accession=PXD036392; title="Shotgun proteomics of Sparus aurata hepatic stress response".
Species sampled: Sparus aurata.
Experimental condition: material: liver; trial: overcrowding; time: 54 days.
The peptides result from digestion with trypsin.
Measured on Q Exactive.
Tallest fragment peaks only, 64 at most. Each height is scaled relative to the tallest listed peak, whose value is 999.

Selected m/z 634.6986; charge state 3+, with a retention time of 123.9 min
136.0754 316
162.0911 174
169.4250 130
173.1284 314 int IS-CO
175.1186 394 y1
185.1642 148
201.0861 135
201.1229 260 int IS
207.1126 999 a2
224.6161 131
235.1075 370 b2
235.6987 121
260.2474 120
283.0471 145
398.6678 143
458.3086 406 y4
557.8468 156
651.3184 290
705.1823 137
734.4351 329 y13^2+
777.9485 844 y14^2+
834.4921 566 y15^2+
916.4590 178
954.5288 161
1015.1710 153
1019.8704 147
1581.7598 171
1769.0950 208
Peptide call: SFISSISLRQPIDALVR
Estimated probability: 90%
Other candidates: none in contention
PTMs: none; Calculated monoisotopic mass: 1901.0734 Da; Precursor mass error: +0.3 ppm; Backbone bonds with an ion: 5 of 16; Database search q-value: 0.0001; Species: Sparus aurata; Precursor neutral mass: 1901.074 Da; Stretches of unproven order: S1-F2, S5-D13, A14-V16